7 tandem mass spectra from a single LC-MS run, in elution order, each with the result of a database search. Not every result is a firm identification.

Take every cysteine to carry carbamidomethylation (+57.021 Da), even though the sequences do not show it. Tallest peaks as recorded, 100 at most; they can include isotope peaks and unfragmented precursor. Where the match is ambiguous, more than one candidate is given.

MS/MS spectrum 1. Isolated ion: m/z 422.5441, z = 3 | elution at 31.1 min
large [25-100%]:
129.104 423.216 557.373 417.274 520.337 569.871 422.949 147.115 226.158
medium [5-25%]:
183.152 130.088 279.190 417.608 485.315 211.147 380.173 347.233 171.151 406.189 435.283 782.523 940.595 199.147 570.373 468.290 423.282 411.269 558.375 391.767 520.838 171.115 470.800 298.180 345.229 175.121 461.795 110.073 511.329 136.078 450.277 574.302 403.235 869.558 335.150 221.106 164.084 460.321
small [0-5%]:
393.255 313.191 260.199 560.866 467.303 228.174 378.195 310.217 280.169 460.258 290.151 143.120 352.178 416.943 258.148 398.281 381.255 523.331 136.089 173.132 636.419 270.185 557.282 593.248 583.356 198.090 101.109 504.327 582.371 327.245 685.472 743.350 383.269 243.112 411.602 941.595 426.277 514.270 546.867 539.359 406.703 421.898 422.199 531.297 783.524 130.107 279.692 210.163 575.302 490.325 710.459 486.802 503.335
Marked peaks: -
Candidates: unassigned
Neutral mass: 1264.610 Da

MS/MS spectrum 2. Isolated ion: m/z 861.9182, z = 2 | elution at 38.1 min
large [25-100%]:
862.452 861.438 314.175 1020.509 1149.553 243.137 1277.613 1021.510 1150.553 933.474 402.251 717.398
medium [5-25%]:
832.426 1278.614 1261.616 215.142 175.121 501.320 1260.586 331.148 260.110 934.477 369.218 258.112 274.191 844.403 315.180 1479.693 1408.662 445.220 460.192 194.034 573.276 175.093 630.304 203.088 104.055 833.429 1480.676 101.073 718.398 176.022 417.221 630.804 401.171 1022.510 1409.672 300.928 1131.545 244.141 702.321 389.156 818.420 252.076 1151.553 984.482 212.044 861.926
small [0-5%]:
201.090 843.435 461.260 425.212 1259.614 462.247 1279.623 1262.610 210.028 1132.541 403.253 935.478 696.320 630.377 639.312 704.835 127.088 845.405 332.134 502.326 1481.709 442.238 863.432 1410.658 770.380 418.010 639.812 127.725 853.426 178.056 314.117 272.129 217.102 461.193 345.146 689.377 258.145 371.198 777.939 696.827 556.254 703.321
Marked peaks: -
Candidates: none found
Neutral mass: 1721.822 Da

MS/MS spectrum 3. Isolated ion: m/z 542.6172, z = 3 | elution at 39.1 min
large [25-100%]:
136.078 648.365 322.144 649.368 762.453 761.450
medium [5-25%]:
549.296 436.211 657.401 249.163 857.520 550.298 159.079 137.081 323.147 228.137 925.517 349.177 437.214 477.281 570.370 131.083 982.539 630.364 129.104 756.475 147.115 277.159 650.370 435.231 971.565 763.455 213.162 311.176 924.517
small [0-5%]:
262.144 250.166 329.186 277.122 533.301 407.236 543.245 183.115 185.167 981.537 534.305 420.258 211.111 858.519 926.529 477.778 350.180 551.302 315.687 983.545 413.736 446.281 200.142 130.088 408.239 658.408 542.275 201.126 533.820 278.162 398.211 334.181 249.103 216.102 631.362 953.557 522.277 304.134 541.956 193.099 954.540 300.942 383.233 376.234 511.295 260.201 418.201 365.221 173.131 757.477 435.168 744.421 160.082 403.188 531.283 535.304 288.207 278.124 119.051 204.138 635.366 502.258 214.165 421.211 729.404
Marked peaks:
446.281	y4
533.301	y5
630.364	y6
315.687	y6++
744.421	y7
522.277	b4
635.366	b5
136.078	imm(Y)
137.081	imm(Y) isotope
631.362	y6 isotope
Candidates:
1) KMVYISCNPSTLGR, probability 0.50
Neutral mass: 1624.830 Da
Likely interfering peptide: TGYIVISSDK/2 at m/z 541.80, with y1 147.115, b2 159.079, y2 262.144, b3 322.144, y3 349.177, b4 435.231, y4 436.211, y5 549.296, y6 648.365, y7 761.450, y8 924.517, y9 981.537

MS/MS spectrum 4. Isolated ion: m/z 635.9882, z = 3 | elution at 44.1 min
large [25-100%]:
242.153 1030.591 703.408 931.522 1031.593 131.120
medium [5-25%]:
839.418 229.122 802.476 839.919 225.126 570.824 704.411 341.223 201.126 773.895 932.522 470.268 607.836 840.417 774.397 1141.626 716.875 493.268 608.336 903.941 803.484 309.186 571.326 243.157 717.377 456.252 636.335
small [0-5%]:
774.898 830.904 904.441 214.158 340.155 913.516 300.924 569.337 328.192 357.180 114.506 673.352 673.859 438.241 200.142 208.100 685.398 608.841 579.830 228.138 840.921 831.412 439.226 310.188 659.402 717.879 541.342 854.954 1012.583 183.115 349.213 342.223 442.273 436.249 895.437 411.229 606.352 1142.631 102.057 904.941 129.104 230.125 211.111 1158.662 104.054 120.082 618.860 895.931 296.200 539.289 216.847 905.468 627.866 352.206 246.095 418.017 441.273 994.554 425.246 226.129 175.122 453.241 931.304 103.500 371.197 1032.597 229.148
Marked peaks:
175.122	y1
659.402	y5
607.836	y10++
673.352	y11++
716.875	y12++
773.895	y13++
839.418	y14++
903.941	y15++
229.122	b2
830.904	y14-NH3++
211.111	b2-H2O
201.126	a2
102.057	imm(E)
104.054	imm(M)
230.125	b2 isotope
608.336	y10++ isotope
608.841	y10++ 2nd isotope
673.859	y11++ isotope
717.377	y12++ isotope
717.879	y12++ 2nd isotope
774.397	y13++ isotope
774.898	y13++ 2nd isotope
831.412	y14-NH3++ isotope
839.919	y14++ isotope
840.417	y14++ 2nd isotope
840.921	y14++ 3rd isotope
904.441	y15++ isotope
904.941	y15++ 2nd isotope
Candidates:
1) VEMNSMPTELDQVTRR, probability 0.95
Matched intensity: 23%; Neutral mass: 1904.943 Da
Likely interfering peptide: IQVEVPIGSTTK/2 at m/z 636.38, with b2 242.153, b3 341.223, y3 349.213, y4 436.249, b4 470.268, y5 493.268, b5 569.337, y6 606.352, y7 703.408, y8 802.476, y9 931.522, y10 1030.591

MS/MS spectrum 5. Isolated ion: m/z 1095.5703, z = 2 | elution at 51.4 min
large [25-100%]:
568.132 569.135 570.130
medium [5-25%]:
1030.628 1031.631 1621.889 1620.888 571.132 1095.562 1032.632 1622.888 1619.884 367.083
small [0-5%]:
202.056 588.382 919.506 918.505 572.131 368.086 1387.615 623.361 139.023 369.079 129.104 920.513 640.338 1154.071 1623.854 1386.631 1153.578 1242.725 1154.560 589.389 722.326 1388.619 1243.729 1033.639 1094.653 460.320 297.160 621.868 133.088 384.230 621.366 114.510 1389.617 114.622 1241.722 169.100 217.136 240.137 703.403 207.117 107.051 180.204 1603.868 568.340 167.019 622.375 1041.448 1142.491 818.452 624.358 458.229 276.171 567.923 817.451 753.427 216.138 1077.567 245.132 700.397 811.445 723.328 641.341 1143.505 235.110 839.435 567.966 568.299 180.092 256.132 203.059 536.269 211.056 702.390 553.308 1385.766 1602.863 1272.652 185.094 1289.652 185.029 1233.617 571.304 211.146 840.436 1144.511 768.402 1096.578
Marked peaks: -
Candidates: unidentified
Neutral mass: 2189.126 Da

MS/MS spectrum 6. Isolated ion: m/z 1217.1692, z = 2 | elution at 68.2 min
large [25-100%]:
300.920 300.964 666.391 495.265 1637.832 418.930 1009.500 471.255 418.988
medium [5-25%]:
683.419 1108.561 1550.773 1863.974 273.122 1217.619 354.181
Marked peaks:
495.265	y4
1009.500	y9
1108.561	y10
1550.773	y14
1637.832	y15
1863.974	y17
273.122	b3
471.255	b5
683.419	b7
354.181	b4-H2O
666.391	b7-NH3
Candidates:
1) GNTVVVLISNVTQVTNEAVNYAK, probability 0.90
Matched intensity: 56%; From protein: APC family permease (CKN69_00030, A0A2R7ZWD4); Protein positions: 472-494; Neutral mass: 2432.324 Da

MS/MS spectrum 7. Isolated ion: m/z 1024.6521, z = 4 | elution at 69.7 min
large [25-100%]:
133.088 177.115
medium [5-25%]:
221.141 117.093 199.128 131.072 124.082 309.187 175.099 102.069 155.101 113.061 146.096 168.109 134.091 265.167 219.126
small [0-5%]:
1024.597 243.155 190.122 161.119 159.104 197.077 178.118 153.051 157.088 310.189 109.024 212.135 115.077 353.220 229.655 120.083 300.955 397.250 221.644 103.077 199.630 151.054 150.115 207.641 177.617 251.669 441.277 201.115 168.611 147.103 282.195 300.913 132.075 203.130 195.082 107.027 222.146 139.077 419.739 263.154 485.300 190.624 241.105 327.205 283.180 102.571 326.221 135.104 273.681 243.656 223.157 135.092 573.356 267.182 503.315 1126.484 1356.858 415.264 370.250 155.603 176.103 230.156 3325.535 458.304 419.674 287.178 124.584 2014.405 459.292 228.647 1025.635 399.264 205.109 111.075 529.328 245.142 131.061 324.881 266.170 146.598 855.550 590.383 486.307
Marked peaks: -
Candidates: no reliable match
Neutral mass: 4094.579 Da

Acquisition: Sample conditions: material: bacterial cells; medium: meat simulation medium; time: exponential growth phase. Peptides were produced with trypsin as the protease. Spectra from Q Exactive HF-X, fragmentation method HCD.